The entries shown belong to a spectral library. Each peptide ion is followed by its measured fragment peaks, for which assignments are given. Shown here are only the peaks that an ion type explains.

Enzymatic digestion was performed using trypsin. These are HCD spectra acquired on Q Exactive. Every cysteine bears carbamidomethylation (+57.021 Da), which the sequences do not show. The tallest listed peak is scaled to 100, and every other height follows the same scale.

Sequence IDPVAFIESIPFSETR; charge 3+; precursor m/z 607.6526
120.081,17% <imm(F)>
169.133,10% <PV-CO internal>
175.119,6% <y1>
191.116,2% <AF-CO internal>
197.128,9% <PV internal>
201.122,10% <a2>
217.134,12% <PF-CO internal>
219.113,3% <AF internal>
229.118,11% <b2>
233.164,4% <FI-CO internal>
243.133,4% <IE internal>
245.128,6% <PF internal>
259.138,3% <y2-NH3>
261.159,4% <FI internal>
268.165,12% <PVA internal>
276.165,16% <y2>
312.154,11% <DPV internal>
326.169,2% <b3>
332.158,2% <PFS internal>
332.197,3% <AFI internal>
368.684,19% <y6 2+>
383.192,5% <DPVA internal>
390.204,3% <FIE internal>
415.234,11% <PVAF internal>
425.236,2% <b4>
492.240,16% <y4>
496.275,4% <b5>
639.310,17% <y5>
643.343,18% <b6>
657.356,4% <PVAFIE internal>
718.349,3% <y6-H2O>
719.334,6% <y6-NH3>
736.361,100% <y6>
756.428,4% <b7>
849.452,3% <y7>
936.473,5% <y8>
954.494,3% <b9-H2O>
1065.509,4% <y9>
1396.696,2% <y12>
Est. probability: 99%

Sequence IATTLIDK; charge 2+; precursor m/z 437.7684
129.102,67% <y1-H2O>
130.086,54% <y1-NH3>
147.113,71% <y1>
157.133,100% <a2>
185.128,57% <b2>
262.139,53% <y2>
298.176,43% <TTL-H2O internal>
316.188,23% <TTL internal>
369.212,26% <b4-H2O>
375.223,38% <y3>
387.223,18% <b4>
488.306,22% <y4>
589.358,14% <y5>
672.397,12% <y6-H2O>
690.401,57% <y6>
743.428,25% <y7-H2O>
761.438,43% <y7>
Est. probability: 99%

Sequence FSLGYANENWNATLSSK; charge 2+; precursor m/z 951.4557
120.081,100% <imm(F)>
129.103,19% <y1-H2O>
130.087,14% <y1-NH3>
136.075,76% <imm(Y)>
147.113,32% <y1>
173.128,15% <SL-CO internal>
183.112,10% <SL-H2O internal>
193.097,17% <GY-CO internal>
201.123,21% <SL internal>
207.112,41% <a2>
217.098,25% <b2-H2O>
221.092,22% <GY internal>
234.145,44% <y2>
235.107,58% <b2>
258.145,25% <SLG internal>
292.129,21% <GYA internal>
301.131,11% <NW internal>
303.167,10% <y3-H2O>
321.176,90% <y3>
330.180,24% <b3-H2O>
334.177,13% <LGY internal>
377.219,9% <a4>
405.213,20% <b4>
421.208,9% <SLGY internal>
434.258,44% <y4>
535.307,54% <y5>
588.334,8% <y6-H2O>
606.347,48% <y6>
720.392,42% <y7>
865.362,9% <b8-NH3>
906.465,37% <y8>
1020.508,43% <y9>
1149.543,29% <y10>
1263.589,40% <y11>
1317.621,15% <y12-NH3>
1334.628,51% <y12>
1554.693,16% <y14>
1555.709,17% <y14 M+1>
Est. probability: 99%

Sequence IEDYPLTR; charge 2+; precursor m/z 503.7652
136.075,30% <imm(Y)>
158.092,6% <y1-NH3>
175.119,29% <y1>
215.139,69% <a2>
243.133,32% <b2>
243.655,8% <y4 2+>
259.141,7% <y2-NH3>
358.161,22% <b3>
389.250,6% <y3>
469.277,13% <y4-NH3>
486.304,68% <y4>
632.339,7% <y5-NH3>
649.365,100% <y5>
764.393,77% <y6>
875.423,9% <y7-H2O>
876.415,7% <y7-NH3>
893.435,44% <y7>
Est. probability: 99%